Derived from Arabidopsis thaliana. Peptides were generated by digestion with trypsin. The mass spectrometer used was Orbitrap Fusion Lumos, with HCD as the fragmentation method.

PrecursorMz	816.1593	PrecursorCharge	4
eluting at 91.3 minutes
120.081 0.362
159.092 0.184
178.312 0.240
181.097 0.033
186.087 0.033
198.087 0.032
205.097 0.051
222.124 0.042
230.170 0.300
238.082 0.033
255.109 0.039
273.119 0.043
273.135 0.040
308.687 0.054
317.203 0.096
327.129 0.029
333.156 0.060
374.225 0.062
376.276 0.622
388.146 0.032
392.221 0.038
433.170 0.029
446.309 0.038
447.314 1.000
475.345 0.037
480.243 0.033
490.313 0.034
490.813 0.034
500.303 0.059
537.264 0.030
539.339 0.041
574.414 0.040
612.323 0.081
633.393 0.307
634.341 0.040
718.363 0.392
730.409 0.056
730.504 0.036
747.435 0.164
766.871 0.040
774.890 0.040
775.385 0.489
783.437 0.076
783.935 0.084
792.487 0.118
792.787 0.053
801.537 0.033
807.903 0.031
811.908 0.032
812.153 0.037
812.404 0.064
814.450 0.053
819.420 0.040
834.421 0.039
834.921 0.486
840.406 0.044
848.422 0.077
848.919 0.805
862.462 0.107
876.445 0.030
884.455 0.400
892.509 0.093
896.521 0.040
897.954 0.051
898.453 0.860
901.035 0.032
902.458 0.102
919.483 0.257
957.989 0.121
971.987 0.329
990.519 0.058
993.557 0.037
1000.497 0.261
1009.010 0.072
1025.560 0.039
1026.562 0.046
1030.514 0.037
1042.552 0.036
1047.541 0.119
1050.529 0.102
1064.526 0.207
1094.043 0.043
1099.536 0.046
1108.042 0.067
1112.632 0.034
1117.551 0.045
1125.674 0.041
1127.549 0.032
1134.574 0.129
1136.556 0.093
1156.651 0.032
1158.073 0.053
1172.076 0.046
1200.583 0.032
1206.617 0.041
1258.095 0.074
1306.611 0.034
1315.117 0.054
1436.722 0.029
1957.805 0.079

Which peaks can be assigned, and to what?
376.276  y1 +K(tmt)
447.314  y2 +A
633.393  y3 +W
747.435  y4 +N
862.462  y5 +N(deam)
919.483  y6 +G
990.519  y7 +A
1047.541  y8 +G
1134.574  y9 +S
317.203  b1 +(tmt)-S
374.225  b2 +G
634.341  b4 +PY
819.420  b6 +GQ
612.323  b9++ +TFR
718.363  b11++ +PD
775.385  b12++ +N
848.919  b13++ +F
898.453  b14++ +V
971.987  b15++ +F
1000.497  b16++ +G
1064.526  b17++ +Q
1108.042  b18++ +S
1136.556  b19++ +G
1172.076  b20++ +A
1200.583  b21++ +G
1258.095  b22++ +N(deam)
1315.117  b23++ +N
308.687  y3-NH3++
730.409  y4-NH3
1030.514  y8-NH3
1117.551  y9-NH3
774.890  y13-NH3++
848.422  y14-NH3++
902.458  b7-H2O
1206.617  b9-NH3
766.871  b12-NH3++
840.406  b13-NH3++
1099.536  b18-NH3++
1127.549  b19-H2O++
1306.611  b23-NH3++
811.908  precursor-NH3++++
186.087  GQ internal
205.097  FG internal
255.109  GQS-H2O internal
273.119  GQS internal
327.129  PDN internal
333.156  FGQ internal
120.081  Imm-F
159.092  Imm-W
230.170  cleaved tag
812.153  precursor-NH3++++ 13C
812.404  precursor-NH3++++ 13C2

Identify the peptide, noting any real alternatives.
(tmt)-SGPYGQTFRPDNFVFGQSGAGN(deam)NWAK(tmt)
Match confidence: confident, 99%
Also possible: -

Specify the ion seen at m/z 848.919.
At m/z 848.919 the ion is b13++, which denotes the first 13 residues (SGPYGQTFRPDNF), charge 2+.